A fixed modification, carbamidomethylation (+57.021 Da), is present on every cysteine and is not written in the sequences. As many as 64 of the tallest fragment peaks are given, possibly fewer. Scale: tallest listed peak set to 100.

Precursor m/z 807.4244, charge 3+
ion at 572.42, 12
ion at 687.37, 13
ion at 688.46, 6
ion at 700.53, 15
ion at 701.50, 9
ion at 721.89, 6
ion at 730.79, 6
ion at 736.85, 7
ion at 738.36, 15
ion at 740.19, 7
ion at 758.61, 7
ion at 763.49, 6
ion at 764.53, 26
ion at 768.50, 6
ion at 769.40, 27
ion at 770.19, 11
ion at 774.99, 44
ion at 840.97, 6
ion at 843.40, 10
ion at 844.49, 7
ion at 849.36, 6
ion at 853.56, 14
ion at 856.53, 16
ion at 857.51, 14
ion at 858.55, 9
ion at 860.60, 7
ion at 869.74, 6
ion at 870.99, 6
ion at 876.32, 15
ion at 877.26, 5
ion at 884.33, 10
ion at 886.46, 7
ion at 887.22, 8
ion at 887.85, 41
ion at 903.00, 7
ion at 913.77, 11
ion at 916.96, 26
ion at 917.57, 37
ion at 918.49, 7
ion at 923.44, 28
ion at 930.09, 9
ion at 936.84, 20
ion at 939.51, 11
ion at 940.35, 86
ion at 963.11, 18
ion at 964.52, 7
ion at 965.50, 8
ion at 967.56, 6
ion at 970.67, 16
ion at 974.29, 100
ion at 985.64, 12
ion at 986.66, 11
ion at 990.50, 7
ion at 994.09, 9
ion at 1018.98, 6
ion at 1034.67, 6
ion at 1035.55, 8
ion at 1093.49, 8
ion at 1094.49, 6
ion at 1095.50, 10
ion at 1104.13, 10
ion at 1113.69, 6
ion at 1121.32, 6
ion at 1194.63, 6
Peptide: DVSVFRMEETLQEGVKNIARV (prob. 90%)
Calculated mass: 2419.2529 Da | Mass error: -0.6 ppm | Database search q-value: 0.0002 | Source protein: Probable succinate dehydrogenase [ubiquinone] flavoprotein subunit, mitochondrial (sdh1, Q9UTJ7) | Species: Schizosaccharomyces pombe | Observed mass: 2419.251 Da
Peak identities:
y5 572.42
y6 700.53
y20^3 769.40
y8 856.53
b8 964.52
y9-18 967.56
y9 985.64
b9 1093.49
b9 M+1 1094.49
y10 1113.69
b10 1194.63

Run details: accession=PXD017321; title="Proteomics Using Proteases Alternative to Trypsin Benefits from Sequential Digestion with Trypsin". The sample is from Schizosaccharomyces pombe OY26. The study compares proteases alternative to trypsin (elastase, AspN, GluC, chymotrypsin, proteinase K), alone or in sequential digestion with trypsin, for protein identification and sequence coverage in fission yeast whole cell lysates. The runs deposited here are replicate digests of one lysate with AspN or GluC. Sample details: strain: oy26; material: whole cell lysate; extract: in-gel digest with AspN. The digest was prepared with Asp-N. Instrument: LTQ Orbitrap Elite (fragmentation by CID). Fragments were measured at unit resolution, so match them within 0.5 m/z.